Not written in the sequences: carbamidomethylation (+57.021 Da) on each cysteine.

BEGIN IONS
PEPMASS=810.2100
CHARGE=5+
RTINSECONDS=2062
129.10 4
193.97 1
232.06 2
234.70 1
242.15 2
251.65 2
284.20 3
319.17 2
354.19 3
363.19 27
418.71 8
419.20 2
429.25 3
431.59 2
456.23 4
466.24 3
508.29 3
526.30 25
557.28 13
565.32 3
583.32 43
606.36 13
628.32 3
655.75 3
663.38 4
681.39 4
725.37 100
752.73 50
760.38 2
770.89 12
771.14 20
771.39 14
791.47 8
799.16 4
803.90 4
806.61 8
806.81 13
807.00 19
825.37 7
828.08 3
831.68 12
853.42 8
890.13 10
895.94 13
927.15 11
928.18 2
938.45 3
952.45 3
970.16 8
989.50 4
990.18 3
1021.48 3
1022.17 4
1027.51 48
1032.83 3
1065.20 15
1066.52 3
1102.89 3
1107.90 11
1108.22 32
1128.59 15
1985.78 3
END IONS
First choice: VKTDRPLPENPYHSRPRPDPSPEIEGDLQPATHGSR at M+1 - very likely, 90%
Modifications: none
Share of listed intensity explained: 67%
Source protein: NADH dehydrogenase [ubiquinone] 1 alpha subcomplex subunit 8 (NDUFA8, P51970)
Measured neutral mass: 4046.014 Da (M+1 peak)
Explained peaks:
y7+: 725.37
b19+++: 752.73
b27+++: 1027.51
b5-NH3+: 583.32
b29+++ 13C: 1108.22
y7++: 363.19
b28+++: 1065.20
b19++: 1128.59
precursor-NH3^5 13C: 806.81
y17++: 895.94
y5+: 557.28
b29+++: 1107.90
b24+++: 927.15
precursor-NH3^5: 806.61
y8+: 853.42
b25+++: 970.16
y8-NH3++: 418.71
y15++: 803.90
y4+: 456.23
y7-H2O++: 354.19
y6+: 628.32
internal PRPD: 466.24
internal LQ: 242.15
y3+: 319.17

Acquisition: The biological material was derived from Homo sapiens. Cleavage enzyme: trypsin. Fragmentation mode: HCD.